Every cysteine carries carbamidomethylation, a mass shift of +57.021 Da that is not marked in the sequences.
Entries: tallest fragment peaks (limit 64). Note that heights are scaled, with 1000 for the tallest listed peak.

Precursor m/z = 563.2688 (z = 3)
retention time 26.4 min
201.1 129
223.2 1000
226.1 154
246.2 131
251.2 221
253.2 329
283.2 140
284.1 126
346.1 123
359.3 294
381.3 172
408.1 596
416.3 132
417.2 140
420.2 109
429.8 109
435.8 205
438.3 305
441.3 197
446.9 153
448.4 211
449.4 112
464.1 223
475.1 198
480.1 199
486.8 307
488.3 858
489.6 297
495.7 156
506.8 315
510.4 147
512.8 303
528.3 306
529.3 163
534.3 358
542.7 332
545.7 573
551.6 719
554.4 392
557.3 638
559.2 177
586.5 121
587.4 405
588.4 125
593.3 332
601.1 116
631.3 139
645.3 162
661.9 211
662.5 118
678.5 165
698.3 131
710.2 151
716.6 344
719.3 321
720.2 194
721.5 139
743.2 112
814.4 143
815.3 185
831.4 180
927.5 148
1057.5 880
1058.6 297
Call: SYDHKPEDEVELAR
Conf.: near certain, 99%
Chemical formula: C72H110N20O27
Calculated monoisotopic mass: 1686.7849 Da
Error: -0.2 ppm
Protein match: Protein phosphatase 1G (Ppm1g, Q61074)
Location: 360-373
Organism: Mus musculus
Neutral mass: 1686.785 Da
Specificity: one end was not made by the enzyme
Order not fixed by the main ion series: P6-E7, A13-R14
Peak labels: a2+ (223.2), y9+ (1057.5), y4+ (488.3), b9++ (551.6), prec-H2O+++ (557.3), y5+ (587.4), y13+++ (534.3), y6+ (716.6), y10++ (593.3), y12++ (719.3), b8++ (486.8), y9+ isotope (1058.6), y3+ (359.3), b2+ (251.2), y11++ (661.9), y7+ (831.4), y7-NH3+ (814.4), b5+ (631.3), y7++ (416.3), y2+ (246.2), y5+ isotope (588.4), b10++ (601.1), b7-H2O++ (420.2)

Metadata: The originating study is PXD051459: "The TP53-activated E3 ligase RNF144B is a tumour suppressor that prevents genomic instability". Origin (species): Mus musculus. Sample details: material: oncogene-expressing (E1A, HRas G12V) mouse embryonic fibroblasts; genotype: control shRNA (Renilla); medium: DMEM with 10% FBS. Digestion enzyme: trypsin. The spectra come from Orbitrap Eclipse, and fragmentation was by HCD. Expect fragment mass errors of up to 0.5 m/z.